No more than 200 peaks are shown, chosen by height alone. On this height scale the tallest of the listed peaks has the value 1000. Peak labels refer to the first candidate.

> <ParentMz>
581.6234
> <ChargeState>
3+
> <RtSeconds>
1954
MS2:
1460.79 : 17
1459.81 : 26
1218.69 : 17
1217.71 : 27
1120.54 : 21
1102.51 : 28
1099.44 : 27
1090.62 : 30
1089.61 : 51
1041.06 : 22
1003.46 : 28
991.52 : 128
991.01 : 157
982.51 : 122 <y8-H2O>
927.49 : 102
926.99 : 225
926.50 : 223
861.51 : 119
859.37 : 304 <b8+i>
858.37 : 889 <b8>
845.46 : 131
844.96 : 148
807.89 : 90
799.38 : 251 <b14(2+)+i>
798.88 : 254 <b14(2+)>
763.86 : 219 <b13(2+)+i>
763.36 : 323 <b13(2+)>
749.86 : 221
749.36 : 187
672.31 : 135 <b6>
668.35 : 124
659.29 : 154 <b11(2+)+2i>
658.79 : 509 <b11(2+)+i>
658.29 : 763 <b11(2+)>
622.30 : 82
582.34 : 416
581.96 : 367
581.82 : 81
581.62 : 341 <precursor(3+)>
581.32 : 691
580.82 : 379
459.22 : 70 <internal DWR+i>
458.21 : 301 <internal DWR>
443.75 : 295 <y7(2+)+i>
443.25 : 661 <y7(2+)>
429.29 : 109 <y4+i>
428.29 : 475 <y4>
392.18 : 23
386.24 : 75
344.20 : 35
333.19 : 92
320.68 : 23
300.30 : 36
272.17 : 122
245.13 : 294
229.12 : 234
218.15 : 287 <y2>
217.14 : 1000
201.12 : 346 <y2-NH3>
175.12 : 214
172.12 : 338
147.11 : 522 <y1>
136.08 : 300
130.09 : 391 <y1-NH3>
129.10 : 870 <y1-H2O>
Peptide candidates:
1. AQNSRDADWRDPLAK | 0.90
PTMs: none
Molecular formula: C73H115N25O25
Calculated monoisotopic mass: 1741.8496 Da
Bond coverage: 5 of 14
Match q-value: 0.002
Protein: Pre-mRNA-splicing factor CWC22 homolog (Cwc22, Q8C5N3)
Species: Mus musculus
Neutral mass: 1741.848 Da
Order not fixed by the main ion series: A1-D6, A7-D8, W9-D11, P12-L13

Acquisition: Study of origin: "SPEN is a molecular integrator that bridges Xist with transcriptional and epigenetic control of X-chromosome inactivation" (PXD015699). The origin of the sample is Mus musculus. Conditions of this sample: material: nuclear extract; extract: GFP-trap immunoprecipitate. The digesting enzyme was trypsin. Fragmentation: HCD; instrument: Q Exactive HF-X.